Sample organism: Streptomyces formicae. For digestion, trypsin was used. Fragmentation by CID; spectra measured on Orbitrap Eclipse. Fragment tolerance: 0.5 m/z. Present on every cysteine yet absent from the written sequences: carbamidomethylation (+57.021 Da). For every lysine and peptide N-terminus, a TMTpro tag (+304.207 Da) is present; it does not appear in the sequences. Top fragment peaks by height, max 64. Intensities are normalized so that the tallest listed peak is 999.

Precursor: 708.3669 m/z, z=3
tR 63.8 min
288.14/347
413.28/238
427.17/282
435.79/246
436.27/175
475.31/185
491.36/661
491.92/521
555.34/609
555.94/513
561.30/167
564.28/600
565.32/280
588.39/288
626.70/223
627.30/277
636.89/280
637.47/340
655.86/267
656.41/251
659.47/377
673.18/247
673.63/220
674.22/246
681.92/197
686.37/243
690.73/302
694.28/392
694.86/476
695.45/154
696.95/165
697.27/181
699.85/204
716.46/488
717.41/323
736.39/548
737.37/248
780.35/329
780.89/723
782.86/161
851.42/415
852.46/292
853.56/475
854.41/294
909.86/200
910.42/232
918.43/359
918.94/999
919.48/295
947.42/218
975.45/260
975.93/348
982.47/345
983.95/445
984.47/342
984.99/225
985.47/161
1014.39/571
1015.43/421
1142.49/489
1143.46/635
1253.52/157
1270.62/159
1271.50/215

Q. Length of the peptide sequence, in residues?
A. 16 amino acid residues.

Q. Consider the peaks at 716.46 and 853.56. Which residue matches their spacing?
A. Between the peaks lies a gap of 137.10, matching histidine (H), for which the residue mass is 137.06.

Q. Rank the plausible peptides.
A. AVIAGHQQYDGDFEIR [near certain, 99%]

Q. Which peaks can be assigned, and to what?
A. b14++ 918.94, b12++ 780.89, b7++ 491.36, b8++ 555.34, y4 564.28, y8 1014.39, y6 736.39, y9 1142.49, b5 716.46, b10++ 694.86, b6 853.56, y8 isotope 1015.43, y7 851.42, b4 659.47, y2 288.14, b6 isotope 854.41, y7 isotope 852.46, b3 588.39, b6++ 427.17, y4 isotope 565.32, b9++ 636.89, b15++ 975.45, y6 isotope 737.37, b2 475.31, y10 1270.62, y10-NH3 1253.52

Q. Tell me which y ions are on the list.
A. y2, y4, y6, y7, y8, y9 and y10.

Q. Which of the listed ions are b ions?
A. b2, b3, b4, b5, b6, b7, b8, b9, b10, b12, b14 and b15.

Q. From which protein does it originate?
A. High-affinity choline uptake protein BetT (KY5_7110, A0A291QKN2), residues 539 to 554.

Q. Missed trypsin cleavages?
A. None were missed.